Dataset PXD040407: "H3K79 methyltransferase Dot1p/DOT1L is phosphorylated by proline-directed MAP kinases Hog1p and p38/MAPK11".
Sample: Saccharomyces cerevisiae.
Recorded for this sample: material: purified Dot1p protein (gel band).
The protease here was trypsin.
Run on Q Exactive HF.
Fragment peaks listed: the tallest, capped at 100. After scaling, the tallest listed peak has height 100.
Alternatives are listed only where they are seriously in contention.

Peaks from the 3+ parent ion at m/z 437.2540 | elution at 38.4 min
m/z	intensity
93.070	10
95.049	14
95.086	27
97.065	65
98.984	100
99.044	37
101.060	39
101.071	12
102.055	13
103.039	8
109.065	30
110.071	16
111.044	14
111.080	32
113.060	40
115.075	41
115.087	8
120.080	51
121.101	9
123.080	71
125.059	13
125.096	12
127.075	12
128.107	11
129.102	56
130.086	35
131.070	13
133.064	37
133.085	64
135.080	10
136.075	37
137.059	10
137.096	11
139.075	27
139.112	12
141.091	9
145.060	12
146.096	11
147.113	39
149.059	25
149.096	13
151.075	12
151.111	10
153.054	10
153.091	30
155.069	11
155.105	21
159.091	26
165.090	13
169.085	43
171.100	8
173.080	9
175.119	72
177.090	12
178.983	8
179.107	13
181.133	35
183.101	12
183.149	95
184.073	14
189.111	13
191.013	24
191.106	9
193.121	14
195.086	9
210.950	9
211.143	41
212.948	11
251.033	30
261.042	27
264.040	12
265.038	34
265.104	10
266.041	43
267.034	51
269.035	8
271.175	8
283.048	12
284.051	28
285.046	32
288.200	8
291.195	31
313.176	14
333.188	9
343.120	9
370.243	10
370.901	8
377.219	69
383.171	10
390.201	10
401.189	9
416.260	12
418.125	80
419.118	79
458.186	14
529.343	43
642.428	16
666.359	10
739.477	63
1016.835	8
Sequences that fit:
1. GSTDPIPILQLR, 90%
Modifications: none | Monoisotopic mass: 1308.7402 Da | Precursor mass error: +0.0 ppm | Bond coverage: 8 of 11 | Source protein: MAP-homologous protein 1 (MHP1, P43638) | Protein's organism: Saccharomyces cerevisiae | Measured neutral mass: 1308.740 Da
Explained peaks:
- y1, 175.119
- y2, 288.200
- y3, 416.260
- y4, 529.343
- y5, 642.428
- y6, 739.477
- y6²⁺, 370.243
- b2, 145.060
- b5, 458.186
- y2-NH3, 271.175
- b4-H2O, 343.120
- immonium Q, 101.071